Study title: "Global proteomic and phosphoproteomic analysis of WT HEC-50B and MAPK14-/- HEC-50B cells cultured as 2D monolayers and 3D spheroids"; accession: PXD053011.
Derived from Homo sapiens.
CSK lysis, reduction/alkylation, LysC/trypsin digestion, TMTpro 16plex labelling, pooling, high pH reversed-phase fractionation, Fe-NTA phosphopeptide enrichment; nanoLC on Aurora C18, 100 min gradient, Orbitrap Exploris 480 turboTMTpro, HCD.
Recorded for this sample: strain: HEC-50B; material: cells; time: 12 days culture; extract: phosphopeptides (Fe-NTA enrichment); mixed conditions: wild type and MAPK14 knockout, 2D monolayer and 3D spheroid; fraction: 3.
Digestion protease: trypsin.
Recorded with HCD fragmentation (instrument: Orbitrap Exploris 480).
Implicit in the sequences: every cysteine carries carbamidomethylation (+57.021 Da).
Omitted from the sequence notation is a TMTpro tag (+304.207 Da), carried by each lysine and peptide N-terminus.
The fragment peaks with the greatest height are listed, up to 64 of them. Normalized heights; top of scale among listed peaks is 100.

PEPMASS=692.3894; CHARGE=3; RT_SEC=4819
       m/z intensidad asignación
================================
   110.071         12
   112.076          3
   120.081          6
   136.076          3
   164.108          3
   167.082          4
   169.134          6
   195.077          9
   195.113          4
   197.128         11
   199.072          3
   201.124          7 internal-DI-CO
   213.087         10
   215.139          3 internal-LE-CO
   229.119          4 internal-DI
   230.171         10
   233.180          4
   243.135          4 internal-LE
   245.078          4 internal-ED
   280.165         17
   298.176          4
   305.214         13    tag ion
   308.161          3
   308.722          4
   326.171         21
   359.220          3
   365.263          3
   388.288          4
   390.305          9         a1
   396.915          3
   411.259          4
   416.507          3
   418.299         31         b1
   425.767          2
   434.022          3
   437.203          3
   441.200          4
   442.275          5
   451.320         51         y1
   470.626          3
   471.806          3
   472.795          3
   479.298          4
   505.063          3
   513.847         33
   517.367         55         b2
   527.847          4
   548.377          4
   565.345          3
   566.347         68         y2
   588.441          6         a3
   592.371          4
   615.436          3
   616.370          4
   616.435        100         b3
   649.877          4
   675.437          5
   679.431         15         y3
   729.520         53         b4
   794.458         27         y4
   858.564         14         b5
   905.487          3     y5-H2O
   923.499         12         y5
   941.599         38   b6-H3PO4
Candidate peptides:
1. IVVLET[+79.9663]LEDIDK (99%)
PTMs: phosphorylation on T6; Molecular formula: C78[13C]14H158N15[15N]4O31P; Precursor mass error: +0.2 ppm; Intensity explained: 67%; Backbone bonds with an ion: 10 of 11; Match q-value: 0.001; Species: Homo sapiens; Observed mass: 2074.146 Da; Order not shown by the fragments: T6-L7